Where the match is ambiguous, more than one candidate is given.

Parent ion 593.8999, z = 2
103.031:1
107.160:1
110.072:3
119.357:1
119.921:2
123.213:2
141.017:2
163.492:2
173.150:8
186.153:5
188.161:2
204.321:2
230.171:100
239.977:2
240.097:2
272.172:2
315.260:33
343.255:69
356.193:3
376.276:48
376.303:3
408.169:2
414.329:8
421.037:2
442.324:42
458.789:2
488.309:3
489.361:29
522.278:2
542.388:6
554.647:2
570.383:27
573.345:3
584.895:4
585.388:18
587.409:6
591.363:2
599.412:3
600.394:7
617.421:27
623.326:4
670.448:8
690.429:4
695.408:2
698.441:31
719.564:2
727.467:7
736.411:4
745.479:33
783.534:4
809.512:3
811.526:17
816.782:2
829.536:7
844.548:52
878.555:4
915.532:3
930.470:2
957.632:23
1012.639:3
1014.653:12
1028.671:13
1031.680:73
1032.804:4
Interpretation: (+229.16)-LVGAQIK(+229.16)
How sure: uncertain, 60%
Close rivals: (+229.16)-LGVAQIK(+229.16) (outside chance, 5%); other (outside chance, 35%)
What each peak is for the first candidate:
103.031:1 (?)
107.160:1 (?)
110.072:3 (?)
119.357:1 (?)
119.921:2 (?)
123.213:2 (?)
141.017:2 (?)
163.492:2 (?)
173.150:8 (?)
186.153:5 (?)
188.161:2 (?)
204.321:2 (?)
230.171:100 (intact tag)
239.977:2 (?)
240.097:2 (?)
272.172:2 (?)
315.260:33 (a1)
343.255:69 (b1)
356.193:3 (int. VGAQ)
376.276:48 (y1)
376.303:3 (?)
408.169:2 (?)
414.329:8 (a2)
421.037:2 (?)
442.324:42 (b2)
458.789:2 (?)
488.309:3 (?)
489.361:29 (y2)
522.278:2 (?)
542.388:6 (a4)
554.647:2 (?)
570.383:27 (b4)
573.345:3 (?)
584.895:4 (precursor-H2O^2+)
585.388:18 (precursor-NH3^2+)
587.409:6 (?)
591.363:2 (?)
599.412:3 (y3-H2O)
600.394:7 (y3-NH3)
617.421:27 (y3)
623.326:4 (?)
670.448:8 (y4-H2O)
690.429:4 (?)
695.408:2 (?)
698.441:31 (b5)
719.564:2 (?)
727.467:7 (?)
736.411:4 (?)
745.479:33 (y5)
783.534:4 (a6)
809.512:3 (?)
811.526:17 (b6)
816.782:2 (?)
829.536:7 (?)
844.548:52 (y6)
878.555:4 (?)
915.532:3 (?)
930.470:2 (?)
957.632:23 (?)
1012.639:3 (?)
1014.653:12 (?)
1028.671:13 (?)
1031.680:73 (?)
1032.804:4 (?)

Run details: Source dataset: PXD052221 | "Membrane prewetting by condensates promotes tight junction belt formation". The sample is from Canis lupus familiaris. Recorded for this sample: strain: MDCK-II. The protease here was trypsin. What were the spectra measured on? Orbitrap Fusion Lumos.